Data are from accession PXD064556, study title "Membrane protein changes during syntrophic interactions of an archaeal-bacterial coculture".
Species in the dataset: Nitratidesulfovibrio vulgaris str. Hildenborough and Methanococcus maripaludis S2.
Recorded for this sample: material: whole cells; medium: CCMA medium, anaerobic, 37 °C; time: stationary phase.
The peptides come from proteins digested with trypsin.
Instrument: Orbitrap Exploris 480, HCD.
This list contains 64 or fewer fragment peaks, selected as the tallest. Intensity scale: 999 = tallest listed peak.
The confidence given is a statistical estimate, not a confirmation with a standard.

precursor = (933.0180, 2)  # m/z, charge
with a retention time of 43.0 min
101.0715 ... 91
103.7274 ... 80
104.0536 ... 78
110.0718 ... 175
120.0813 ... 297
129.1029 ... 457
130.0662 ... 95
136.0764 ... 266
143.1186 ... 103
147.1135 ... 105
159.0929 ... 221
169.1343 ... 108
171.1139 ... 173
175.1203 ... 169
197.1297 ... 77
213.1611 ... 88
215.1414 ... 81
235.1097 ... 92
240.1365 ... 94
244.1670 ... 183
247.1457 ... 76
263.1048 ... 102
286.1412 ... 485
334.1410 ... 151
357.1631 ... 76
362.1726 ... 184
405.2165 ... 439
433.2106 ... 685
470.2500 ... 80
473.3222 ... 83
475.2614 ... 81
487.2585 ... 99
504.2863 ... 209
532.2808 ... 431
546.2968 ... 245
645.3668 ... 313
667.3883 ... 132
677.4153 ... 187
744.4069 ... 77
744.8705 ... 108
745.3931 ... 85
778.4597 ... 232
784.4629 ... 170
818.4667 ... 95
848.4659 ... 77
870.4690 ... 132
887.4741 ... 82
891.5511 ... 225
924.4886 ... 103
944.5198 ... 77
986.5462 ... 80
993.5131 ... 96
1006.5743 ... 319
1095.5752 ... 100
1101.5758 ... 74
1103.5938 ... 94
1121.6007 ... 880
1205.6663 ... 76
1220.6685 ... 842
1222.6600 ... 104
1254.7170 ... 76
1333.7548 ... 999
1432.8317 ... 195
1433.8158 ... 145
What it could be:
- VADFVLVDDLTGFAVRK 99%
PTMs: none
Calculated monoisotopic mass: 1864.0094 Da
Mass error: +6.4 ppm
Protein match: Adenine deaminase (ade, Q72EX7)
Protein positions: 326-342
Protein's organism: Nitratidesulfovibrio vulgaris
Neutral mass: 1864.021 Da
Stretches of unproven order: V1-A2, G12-F13, A14-R16
Identified fragments:
1333.7548,y12
1121.6007,y10
1220.6685,y11
433.2106,b4
286.1412,b3
129.1029,y1-H2O
405.2165,a4
532.2808,b5
1006.5743,y9
645.3668,b6
120.0813,immonium F
778.4597,y7
891.5511,y8
504.2863,a5
1432.8317,y13
677.4153,y6
362.1726,internal DFV
171.1139,b2
334.1410,internal ADF
667.3883,y12^2
147.1135,y1
143.1186,a2
263.1048,internal DF
1103.5938,y10-H2O
235.1097,internal DF-CO
213.1611,internal VL
473.3222,y4
475.2614,internal DFVL
215.1414,internal LT
197.1297,internal LT-H2O
247.1457,internal FV